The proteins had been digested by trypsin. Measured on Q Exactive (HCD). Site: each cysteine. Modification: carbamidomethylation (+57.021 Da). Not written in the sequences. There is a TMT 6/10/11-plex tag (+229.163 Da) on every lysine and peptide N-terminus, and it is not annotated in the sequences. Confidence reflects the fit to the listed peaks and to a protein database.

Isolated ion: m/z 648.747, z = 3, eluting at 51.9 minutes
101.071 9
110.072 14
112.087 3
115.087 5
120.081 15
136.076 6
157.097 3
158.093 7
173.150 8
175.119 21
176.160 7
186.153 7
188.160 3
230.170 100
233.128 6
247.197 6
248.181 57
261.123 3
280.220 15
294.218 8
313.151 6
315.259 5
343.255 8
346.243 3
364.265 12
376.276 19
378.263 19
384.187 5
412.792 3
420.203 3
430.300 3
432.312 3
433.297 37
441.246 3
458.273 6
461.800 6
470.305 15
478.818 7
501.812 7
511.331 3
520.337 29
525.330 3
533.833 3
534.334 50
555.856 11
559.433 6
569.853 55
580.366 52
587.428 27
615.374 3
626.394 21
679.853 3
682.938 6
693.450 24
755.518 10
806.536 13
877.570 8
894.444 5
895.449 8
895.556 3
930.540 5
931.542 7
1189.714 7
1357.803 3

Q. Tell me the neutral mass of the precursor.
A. Mass (neutral) 1943.219 Da, computed as (m/z − 1.00728) × 3.

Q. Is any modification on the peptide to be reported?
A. Modifications to report: none.

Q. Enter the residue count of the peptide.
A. Peptide length = 12 residues.

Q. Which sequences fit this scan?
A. KPAPSQALLFGK
How sure: almost certain
Other candidates: none close

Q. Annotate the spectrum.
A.
| m/z | ion |
|---|---|
| 376.28 | y1+ |
| 433.30 | y2+ |
| 580.37 | y3+ |
| 693.45 | y4+ |
| 806.54 | y5+ |
| 877.57 | y6+ |
| 1189.71 | y9+ |
| 1357.80 | y11+ |
| 587.43 | b1+ |
| 294.22 | b1++ |
| 755.52 | b3+ |
| 378.26 | b3++ |
| 470.31 | b5++ |
| 534.33 | b6++ |
| 569.85 | b7++ |
| 626.39 | b8++ |
| 682.94 | b9++ |
| 525.33 | b6-H2O++ |
| 559.43 | a1+ |
| 313.15 | internal PSQ |
| 384.19 | internal APSQ |
| 101.07 | immonium Q |
| 120.08 | immonium F |
| 230.17 | intact tag |

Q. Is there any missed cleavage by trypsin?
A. Missed sites: 0.

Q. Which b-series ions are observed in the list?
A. b1, b3, b5, b6, b7, b8 and b9.